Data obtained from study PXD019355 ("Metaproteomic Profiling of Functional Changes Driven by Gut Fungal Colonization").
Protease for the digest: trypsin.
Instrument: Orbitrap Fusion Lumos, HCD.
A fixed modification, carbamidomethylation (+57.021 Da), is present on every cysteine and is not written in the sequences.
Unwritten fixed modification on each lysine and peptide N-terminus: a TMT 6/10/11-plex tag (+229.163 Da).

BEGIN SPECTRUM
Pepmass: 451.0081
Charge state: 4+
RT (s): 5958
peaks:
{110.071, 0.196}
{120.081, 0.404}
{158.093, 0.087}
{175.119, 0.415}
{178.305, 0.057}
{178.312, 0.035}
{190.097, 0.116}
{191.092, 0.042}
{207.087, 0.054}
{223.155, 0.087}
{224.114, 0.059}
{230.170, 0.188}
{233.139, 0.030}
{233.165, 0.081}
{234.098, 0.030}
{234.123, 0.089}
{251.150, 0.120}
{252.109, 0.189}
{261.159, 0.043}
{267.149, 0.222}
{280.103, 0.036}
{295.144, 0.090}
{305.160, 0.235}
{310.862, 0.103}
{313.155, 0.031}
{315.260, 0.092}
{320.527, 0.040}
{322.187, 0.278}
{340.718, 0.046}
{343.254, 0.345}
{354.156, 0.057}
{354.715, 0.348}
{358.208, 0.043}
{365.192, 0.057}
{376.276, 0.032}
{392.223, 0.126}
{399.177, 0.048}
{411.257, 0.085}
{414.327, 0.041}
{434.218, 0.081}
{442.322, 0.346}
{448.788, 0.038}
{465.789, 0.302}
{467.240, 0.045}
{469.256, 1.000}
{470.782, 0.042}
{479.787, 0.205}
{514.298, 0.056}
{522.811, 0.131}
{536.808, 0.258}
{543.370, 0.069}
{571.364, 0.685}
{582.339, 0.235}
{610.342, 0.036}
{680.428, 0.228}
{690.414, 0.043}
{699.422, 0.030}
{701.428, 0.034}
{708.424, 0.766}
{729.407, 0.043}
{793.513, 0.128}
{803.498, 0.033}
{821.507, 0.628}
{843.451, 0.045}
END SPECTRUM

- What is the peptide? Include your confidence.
  1. LVEHLHNFIFFR - high, 99%

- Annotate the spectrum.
  469.256 -> y3+, 708.424 -> b4+, 571.364 -> b3+, 821.507 -> b5+, 175.119 -> y1+, 120.081 -> immonium F, 354.715 -> b4++, 442.322 -> b2+, 343.254 -> b1+, 322.187 -> y2+, 536.808 -> b7++, 582.339 -> y4+, 305.160 -> y2-NH3+, 680.428 -> a4+, 267.149 -> FF-CO internal, 479.787 -> b6++, 110.071 -> immonium H, 252.109 -> HN internal, 230.170 -> whole tag, 793.513 -> a5+, 251.150 -> HL internal, 315.260 -> a1+, 295.144 -> FF internal, 158.093 -> y1-NH3+, 223.155 -> HL-CO internal, 411.257 -> b5++, 233.165 -> FI-CO internal, 543.370 -> a3+, 224.114 -> HN-CO internal, 365.192 -> LHN internal, 399.177 -> HNF internal, 843.451 -> y6+, 358.208 -> b7+++, 690.414 -> b4-H2O+, 261.159 -> FI internal, 729.407 -> y5+, 470.782 -> b6-H2O++, 414.327 -> a2+, 610.342 -> b8++, 803.498 -> b5-H2O+

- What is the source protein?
  ATP-binding cassette sub-family D member 3 (Abcd3, P55096), residues 299 to 310.

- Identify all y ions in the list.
  y1, y2, y3, y4, y5 and y6.

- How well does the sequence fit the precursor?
  We calculate m/z 451.0082, so the error is -0.3 ppm.

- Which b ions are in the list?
  b1, b2, b3, b4, b5, b6, b7 and b8.